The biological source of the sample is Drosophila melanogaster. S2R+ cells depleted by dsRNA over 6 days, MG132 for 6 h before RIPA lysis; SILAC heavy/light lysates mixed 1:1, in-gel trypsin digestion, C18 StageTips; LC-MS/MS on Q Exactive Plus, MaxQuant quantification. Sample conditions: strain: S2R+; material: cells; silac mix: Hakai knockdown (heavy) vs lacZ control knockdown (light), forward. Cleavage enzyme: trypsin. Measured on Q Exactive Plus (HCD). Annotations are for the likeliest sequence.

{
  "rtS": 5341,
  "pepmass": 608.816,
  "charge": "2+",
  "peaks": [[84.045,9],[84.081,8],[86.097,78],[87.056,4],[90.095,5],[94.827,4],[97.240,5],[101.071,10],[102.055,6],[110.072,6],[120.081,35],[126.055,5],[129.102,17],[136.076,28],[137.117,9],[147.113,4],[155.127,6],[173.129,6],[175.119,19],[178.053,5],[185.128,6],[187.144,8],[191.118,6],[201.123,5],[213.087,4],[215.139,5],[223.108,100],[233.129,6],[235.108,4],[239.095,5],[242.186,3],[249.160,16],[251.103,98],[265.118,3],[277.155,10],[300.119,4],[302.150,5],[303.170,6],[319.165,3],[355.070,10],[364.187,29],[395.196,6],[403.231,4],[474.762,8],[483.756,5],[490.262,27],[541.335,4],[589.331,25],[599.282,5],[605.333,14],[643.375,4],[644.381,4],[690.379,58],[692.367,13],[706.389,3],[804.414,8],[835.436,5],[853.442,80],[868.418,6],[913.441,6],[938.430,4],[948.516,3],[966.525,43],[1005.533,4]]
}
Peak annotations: 175.119 = y1, 403.231 = y3, 490.262 = y4, 589.331 = y5, 690.379 = y6, 853.442 = y7, 966.525 = y8, 251.103 = b2, 364.187 = b3, 835.436 = y7-H2O, 948.516 = y8-H2O, 474.762 = y8-H2O 2+, 223.108 = a2, 173.129 = internal-TV-CO, 201.123 = internal-TV, 249.160 = internal-YL-CO, 265.118 = internal-YT, 277.155 = internal-YL, 86.097 = immonium L/I, 136.076 = immonium Y
Peptide: SYLYTVSLDR (0.99)
Modifications: none
Chemical formula: C55H85N13O18
Calculated mass: 1215.6136 Da
Share of listed intensity explained: 68%
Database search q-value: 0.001
Measured neutral mass: 1215.617 Da